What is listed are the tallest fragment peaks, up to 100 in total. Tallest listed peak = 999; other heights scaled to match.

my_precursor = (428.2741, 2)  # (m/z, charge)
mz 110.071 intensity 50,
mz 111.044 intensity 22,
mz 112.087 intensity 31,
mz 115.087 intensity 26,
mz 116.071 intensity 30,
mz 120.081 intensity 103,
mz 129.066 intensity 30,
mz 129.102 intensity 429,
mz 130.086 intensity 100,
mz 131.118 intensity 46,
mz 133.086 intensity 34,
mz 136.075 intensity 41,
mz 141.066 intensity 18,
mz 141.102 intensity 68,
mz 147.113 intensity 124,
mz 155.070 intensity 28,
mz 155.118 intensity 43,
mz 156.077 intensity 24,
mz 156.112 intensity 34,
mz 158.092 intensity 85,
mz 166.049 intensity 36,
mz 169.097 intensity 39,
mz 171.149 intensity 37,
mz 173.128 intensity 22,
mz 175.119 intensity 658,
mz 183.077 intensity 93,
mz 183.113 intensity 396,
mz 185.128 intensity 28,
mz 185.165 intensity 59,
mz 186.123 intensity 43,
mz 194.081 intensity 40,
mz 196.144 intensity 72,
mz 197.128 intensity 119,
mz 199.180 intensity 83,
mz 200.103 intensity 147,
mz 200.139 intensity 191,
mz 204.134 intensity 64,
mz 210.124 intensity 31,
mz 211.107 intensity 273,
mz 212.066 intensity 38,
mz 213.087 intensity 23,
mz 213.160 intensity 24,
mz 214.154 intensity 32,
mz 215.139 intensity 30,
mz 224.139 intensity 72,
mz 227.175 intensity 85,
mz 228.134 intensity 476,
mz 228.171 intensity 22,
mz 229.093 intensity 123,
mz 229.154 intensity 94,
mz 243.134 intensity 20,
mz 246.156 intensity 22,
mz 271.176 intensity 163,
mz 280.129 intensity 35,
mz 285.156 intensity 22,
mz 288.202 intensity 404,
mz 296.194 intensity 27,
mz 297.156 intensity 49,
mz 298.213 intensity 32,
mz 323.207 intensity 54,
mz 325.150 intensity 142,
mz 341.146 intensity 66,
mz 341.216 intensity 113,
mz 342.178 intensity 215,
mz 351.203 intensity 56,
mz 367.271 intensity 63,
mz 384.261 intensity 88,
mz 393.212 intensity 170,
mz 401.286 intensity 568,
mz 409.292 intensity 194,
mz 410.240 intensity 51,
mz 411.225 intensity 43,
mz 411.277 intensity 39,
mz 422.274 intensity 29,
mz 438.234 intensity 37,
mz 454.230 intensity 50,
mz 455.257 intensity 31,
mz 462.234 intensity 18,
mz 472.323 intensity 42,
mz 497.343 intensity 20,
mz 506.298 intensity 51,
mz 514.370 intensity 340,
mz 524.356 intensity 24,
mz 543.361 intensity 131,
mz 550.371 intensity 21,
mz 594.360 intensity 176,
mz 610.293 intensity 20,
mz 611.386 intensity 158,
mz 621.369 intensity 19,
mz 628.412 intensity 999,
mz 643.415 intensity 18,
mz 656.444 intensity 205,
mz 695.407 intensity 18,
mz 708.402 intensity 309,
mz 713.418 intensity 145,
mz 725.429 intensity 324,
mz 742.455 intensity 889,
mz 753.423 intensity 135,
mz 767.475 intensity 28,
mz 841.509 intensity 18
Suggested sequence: LNNILIR (fairly high, 85%) or LNNLLLR (very low, 5%) or INNILLR (very low, 5%)
Mass alone cannot separate the I and L versions.
PTMs: none
Chemical formula: C38H70N12O10
Precursor error: -0.2 ppm
Order taken from the database: none
What each peak is (best match):
- 112.087: imm(R-NH3)
- 158.092: y1-NH3+
- 175.119: y1+
- 199.180: int. IL-CO
- 200.139: a2+
- 210.124: b2-H2O+
- 211.107: b2-NH3+
- 227.175: int. IL
- 228.134: b2+
- 229.093: int. NN
- 271.176: y2-NH3+
- 288.202: y2+
- 325.150: b3-NH3+
- 341.216: int. NIL
- 342.178: b3+
- 384.261: y3-NH3+
- 401.286: y3+
- 438.234: b4-NH3+
- 455.257: b4+
- 497.343: y4-NH3+
- 514.370: y4+
- 611.386: y5-NH3+
- 628.412: y5+
- 725.429: y6-NH3+
- 742.455: y6+

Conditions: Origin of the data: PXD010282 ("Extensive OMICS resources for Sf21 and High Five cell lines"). The study's record names Spodoptera frugiperda and Trichoplusia ni. Sample conditions: strain: Sf21; material: cells; extract: tryptic peptides, high pH reversed-phase prefractionated; method: MaxQuant Andromeda peak list, HCD FTMS. Proteins were digested with trypsin. Peaks come from MaxQuant's processed lists, in which most multiply charged fragments are given as 1+.